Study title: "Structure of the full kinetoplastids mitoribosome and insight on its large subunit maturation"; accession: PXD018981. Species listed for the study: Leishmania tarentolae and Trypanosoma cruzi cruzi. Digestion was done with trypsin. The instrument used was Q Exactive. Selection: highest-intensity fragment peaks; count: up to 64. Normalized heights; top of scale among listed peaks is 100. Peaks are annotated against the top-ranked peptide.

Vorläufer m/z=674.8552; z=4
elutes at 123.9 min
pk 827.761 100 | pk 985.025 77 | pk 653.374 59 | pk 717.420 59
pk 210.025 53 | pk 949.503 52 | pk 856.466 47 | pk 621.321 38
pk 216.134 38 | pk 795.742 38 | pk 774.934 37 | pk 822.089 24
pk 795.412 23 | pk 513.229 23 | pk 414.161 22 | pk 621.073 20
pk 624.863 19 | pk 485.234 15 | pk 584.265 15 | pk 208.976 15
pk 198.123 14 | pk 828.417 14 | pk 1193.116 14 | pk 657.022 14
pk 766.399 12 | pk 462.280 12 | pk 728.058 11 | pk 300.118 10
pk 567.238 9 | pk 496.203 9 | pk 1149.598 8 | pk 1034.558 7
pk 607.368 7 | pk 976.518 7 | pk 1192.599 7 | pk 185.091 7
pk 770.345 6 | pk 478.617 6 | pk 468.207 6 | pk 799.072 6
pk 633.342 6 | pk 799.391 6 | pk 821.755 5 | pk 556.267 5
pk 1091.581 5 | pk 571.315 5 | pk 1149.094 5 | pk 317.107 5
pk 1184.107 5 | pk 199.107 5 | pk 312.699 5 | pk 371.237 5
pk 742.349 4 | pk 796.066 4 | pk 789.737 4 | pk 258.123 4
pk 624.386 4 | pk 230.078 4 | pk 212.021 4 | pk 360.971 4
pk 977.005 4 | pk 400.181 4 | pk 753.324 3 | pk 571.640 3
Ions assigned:
y3 +PVR	371.24
y5 +PR	624.39
y5++	312.70
y7++ +WL	462.28
y10++ +PVE	624.86
y11++ +G	653.37
y12++ +K	717.42
y12+++	478.62
y13++ +D	774.93
y14++ +Y	856.47
y14+++	571.32
y15++ +W	949.50
y15+++	633.34
y16++ +A	985.03
y16+++	657.02
y17++ +V	1034.56
y18++ +N	1091.58
y18+++	728.06
y19++ +D	1149.09
y19+++	766.40
y20++ +S	1192.60
y20+++	795.41
y21+++ +P	827.76
y21++++	621.07
b2 +SK	216.13
b5++ +PSD	258.12
b8 +NVA	799.39
y5-NH3	607.37
y16-NH3++	976.52
y20-NH3++	1184.11
b2-H2O	198.12
b2-NH3	199.11
internal PS	185.09
internal DN	230.08
internal PSD	300.12
internal SDN	317.11
internal DNVA	400.18
internal PSDN	414.16
internal PSDNV	513.23
internal PSDNVA	584.27
y21++++ isotope	621.32
y20+++ isotope	795.74
y19++ isotope	1149.60
Best hit: SKPSDNVAWYDKGPVEWLPRPVR 0.99
Calculated mass: 2695.3871 Da
Bond coverage: 15 of 22
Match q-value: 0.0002
Residues the ladder does not order: S1-K2, P14-E16, W17-L18, P19-R20, P21-R23